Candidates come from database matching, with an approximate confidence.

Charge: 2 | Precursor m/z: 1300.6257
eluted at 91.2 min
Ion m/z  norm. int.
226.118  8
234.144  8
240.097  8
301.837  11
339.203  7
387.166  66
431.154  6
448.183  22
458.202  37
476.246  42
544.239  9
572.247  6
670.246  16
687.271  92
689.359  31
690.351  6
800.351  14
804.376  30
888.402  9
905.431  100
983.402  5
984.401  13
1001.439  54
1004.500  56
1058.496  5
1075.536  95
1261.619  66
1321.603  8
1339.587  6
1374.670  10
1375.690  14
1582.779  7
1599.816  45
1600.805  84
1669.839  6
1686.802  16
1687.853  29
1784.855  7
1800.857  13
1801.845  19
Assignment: [Gln->pyro-Glu]-QQFANDLNSPQLWAVTDNVNQSK
Posterior probability: 0.99
Calculated monoisotopic mass: 2599.2303 Da
Explained intensity: 78%
Bond coverage: 15 of 22
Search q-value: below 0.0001
Taxon: Sordaria macrospora
Measured neutral mass: 2599.237 Da
Residues whose order the peaks leave open: Q1-Q2, N8-S9, P10-L12, N18-V19, N20-Q21, S22-K23
Annotation: 226.118: internal-PQ; 234.144: y2+; 240.097: b2+; 339.203: internal-PQL; 387.166: b3+; 448.183: internal-FAND; 458.202: b4+; 476.246: y4+; 572.247: b5+; 670.246: b6-NH3+; 687.271: b6+; 689.359: y6+; 800.351: b7+; 804.376: y7+; 888.402: y8-NH3+; 905.431: y8+; 984.401: b9-NH3+; 1001.439: b9+; 1004.500: y9+; 1058.496: y10-NH3+; 1075.536: y10+; 1261.619: y11+; 1321.603: b12-H2O+; 1582.779: y14-NH3+; 1599.816: y14+

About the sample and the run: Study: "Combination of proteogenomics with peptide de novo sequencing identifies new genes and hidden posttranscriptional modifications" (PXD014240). Sampled organism(s): Sordaria macrospora. Sample conditions: strain: R19027 (wild type); genotype: wild type; genome: PRJNA391581; material: mycelium; time: 7 days; medium: BMM liquid medium; method: trypsin digestion, pH 8. Protease for the digest: trypsin.